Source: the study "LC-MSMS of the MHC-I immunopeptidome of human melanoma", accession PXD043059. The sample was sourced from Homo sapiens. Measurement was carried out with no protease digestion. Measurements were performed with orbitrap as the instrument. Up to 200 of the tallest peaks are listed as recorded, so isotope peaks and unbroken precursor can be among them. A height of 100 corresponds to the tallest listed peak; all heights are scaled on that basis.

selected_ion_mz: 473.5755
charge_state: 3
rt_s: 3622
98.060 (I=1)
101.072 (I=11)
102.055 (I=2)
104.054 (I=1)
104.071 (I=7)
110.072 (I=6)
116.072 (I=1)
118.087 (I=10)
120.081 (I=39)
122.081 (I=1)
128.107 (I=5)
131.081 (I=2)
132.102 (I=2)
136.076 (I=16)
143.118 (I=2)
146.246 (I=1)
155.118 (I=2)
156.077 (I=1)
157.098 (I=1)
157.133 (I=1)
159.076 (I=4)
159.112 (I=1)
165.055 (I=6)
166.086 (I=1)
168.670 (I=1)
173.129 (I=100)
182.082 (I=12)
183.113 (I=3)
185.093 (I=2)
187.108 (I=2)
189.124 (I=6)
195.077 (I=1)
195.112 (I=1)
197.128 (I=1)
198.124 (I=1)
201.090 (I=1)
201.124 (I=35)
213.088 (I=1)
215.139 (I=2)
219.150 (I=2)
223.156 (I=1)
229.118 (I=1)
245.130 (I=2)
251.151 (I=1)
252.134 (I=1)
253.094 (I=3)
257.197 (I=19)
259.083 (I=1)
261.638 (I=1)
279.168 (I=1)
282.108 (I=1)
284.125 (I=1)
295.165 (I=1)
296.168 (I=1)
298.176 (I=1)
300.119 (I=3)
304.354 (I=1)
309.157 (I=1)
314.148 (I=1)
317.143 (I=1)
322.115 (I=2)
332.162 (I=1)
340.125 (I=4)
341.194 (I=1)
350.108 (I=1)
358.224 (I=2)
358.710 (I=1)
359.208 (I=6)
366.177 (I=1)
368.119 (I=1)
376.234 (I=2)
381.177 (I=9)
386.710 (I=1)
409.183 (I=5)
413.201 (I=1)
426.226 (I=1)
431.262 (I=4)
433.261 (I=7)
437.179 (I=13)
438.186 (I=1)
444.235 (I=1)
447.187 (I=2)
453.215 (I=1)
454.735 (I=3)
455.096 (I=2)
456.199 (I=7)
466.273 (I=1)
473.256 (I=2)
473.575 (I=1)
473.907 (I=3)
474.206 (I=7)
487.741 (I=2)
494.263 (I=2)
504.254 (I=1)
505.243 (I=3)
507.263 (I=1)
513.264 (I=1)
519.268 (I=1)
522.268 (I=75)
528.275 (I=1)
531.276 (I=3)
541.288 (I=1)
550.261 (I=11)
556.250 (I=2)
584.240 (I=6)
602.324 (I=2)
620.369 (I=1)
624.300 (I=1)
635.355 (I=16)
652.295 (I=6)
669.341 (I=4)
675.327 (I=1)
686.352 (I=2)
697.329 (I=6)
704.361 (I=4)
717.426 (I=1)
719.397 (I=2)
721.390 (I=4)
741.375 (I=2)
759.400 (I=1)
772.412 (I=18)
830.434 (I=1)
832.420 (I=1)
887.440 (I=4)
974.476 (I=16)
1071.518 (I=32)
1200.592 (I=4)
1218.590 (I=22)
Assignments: 110.072 H immonium, 120.081 F immonium, 136.076 Y immonium, 157.098 internal PS-CO, 173.129 a2, 182.082 y1, 183.113 b2-H2O, 185.093 internal PS, 201.124 b2, 223.156 internal HI-CO, 245.130 internal FP, 251.151 internal HI, 253.094 internal DH, 261.638 y4^2+, 282.108 internal PSD-H2O, 298.176 internal IPS, 300.119 internal PSD, 314.148 internal FPS-H2O, 322.115 internal SDH-H2O, 332.162 internal FPS, 340.125 internal SDH, 341.194 internal PSR, 366.177 internal DHI, 386.710 y6^2+, 437.179 internal PSDH, 438.186 internal PSDH isotope, 447.187 internal FPSD, 473.575 precursor^3+, 487.741 y8^2+, 504.254 y4-H2O, 505.243 y4-NH3, 522.268 y4, 550.261 internal PSDHI, 635.355 y5, 772.412 y6, 887.440 y7, 974.476 y8, 1071.518 y9, 1200.592 y10-H2O, 1218.590 y10
Best hit: TVFPSDHIPSRY (confidence 0.99)
Modifications: none
Molecular formula: C65H95N17O19
Share of listed intensity explained: 66%
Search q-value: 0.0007
Protein's organism: Homo sapiens
Neutral mass: 1417.705 Da
Order taken from the database: T1-V2, P9-R11